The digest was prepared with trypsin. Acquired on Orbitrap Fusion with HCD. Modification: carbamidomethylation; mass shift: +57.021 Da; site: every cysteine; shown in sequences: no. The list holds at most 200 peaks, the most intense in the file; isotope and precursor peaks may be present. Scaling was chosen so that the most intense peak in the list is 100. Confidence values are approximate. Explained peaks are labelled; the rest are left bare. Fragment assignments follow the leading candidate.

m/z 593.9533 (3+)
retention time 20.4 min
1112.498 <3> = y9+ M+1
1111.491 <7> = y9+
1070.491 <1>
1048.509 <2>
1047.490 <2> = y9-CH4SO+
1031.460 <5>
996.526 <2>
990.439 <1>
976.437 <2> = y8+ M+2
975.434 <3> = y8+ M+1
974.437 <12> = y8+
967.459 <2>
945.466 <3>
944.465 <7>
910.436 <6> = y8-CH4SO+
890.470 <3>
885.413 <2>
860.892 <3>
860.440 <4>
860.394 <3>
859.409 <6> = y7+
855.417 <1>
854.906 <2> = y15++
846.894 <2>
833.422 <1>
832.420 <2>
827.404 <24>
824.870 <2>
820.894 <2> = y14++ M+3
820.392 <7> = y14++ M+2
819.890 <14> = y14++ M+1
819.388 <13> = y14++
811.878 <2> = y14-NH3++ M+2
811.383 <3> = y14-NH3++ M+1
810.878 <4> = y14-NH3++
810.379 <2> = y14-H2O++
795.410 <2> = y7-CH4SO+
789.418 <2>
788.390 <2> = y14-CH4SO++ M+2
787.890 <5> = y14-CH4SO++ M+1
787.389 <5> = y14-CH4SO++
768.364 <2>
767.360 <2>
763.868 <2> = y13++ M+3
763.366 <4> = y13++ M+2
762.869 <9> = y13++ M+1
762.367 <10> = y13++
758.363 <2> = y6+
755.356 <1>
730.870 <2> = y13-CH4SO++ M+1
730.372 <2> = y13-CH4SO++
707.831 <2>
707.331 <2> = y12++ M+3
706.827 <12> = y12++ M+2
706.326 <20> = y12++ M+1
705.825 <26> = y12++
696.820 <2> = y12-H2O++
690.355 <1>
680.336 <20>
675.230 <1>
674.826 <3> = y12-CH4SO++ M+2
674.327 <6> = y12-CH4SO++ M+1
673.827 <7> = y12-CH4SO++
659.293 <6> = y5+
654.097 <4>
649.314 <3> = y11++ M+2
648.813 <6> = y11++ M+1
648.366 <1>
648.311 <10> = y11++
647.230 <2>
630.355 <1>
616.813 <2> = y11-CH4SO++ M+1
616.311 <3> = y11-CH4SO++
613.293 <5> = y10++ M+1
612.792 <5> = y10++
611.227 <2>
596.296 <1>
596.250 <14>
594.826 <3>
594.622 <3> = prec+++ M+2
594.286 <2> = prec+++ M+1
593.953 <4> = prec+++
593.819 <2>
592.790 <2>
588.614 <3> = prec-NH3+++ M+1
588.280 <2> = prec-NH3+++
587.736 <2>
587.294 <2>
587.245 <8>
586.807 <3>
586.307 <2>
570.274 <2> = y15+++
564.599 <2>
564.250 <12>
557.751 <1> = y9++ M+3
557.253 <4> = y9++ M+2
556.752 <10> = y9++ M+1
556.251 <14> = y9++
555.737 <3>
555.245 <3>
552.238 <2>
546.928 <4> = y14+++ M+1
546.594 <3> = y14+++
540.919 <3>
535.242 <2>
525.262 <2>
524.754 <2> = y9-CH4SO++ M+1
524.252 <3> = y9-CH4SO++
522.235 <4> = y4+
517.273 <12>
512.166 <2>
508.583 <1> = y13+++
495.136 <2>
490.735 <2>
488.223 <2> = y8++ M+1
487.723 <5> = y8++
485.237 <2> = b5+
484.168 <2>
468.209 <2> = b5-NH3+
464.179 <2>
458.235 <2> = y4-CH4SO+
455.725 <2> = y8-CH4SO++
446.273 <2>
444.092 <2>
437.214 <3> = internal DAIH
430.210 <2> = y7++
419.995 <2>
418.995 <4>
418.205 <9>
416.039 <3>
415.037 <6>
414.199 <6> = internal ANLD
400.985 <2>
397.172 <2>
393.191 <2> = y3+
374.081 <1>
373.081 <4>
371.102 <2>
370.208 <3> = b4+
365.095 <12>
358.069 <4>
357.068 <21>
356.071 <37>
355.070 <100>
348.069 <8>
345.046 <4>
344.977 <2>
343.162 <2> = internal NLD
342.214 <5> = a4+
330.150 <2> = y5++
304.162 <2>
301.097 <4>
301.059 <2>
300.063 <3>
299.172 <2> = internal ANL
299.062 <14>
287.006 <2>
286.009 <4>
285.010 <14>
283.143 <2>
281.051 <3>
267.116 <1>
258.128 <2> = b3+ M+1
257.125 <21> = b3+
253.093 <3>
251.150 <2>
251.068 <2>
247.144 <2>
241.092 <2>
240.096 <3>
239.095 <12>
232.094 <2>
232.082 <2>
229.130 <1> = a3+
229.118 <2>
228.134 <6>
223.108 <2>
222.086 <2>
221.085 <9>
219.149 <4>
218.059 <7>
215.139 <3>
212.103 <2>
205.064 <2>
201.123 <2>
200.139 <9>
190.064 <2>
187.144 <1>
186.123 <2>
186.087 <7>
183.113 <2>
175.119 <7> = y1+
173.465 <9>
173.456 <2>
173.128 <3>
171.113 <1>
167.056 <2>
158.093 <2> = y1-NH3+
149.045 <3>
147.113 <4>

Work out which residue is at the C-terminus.
It is arginine (R).

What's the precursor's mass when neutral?
Evaluating 3 × (m/z − 1.00728) gives 1778.838 Da.

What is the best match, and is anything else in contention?
1. AANLDAIHDTVHEM[Oxidation]AR: high, 99%